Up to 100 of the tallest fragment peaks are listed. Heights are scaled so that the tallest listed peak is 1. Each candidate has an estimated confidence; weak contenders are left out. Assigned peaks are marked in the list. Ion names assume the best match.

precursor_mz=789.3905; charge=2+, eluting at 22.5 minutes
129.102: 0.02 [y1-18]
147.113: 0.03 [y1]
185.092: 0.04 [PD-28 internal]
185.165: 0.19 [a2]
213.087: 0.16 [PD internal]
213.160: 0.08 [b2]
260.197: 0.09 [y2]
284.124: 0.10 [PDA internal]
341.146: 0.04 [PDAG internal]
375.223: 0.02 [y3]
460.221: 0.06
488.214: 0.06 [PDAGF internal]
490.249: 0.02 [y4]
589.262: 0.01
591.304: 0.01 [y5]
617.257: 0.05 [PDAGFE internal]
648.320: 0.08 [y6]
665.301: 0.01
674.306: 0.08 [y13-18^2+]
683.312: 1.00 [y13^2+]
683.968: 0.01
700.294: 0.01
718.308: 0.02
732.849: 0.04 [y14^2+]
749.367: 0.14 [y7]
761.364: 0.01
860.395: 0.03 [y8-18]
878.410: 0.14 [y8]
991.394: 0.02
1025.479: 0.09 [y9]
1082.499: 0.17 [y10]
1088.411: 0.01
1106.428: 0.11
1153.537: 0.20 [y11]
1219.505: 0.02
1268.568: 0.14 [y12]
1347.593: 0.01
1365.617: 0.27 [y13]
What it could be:
1. IVPDAGFETGTDDLK, 0.99
Molecular formula: C69H108N16O26
Monoisotopic mass: 1576.7621 Da
Precursor error: +2.8 ppm
Explained intensity: 91%
Bond coverage: 14 of 14
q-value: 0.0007
Protein: Dissimilatory adenylylsulfate reductase beta subunit (SAMN02745218_02690, A0A1M5D1G5)
Termini: one end was not made by the enzyme
Order not shown by the fragments: none

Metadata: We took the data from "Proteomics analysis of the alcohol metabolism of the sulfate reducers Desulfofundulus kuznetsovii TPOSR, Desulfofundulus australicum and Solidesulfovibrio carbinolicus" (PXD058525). The sample: organism: Desulfofundulus kuznetsovii; strain: TPOSR; material: cells; genotype: wild type; treatment: electron donor: butanol; dose: 5 mM; medium: sulfate basal medium with cobalt and vitamin B12; time: mid-exponential phase; setting: 55 °C. Protein cleavage by trypsin. MS instrument: Orbitrap Exploris 480 | fragmentation: HCD.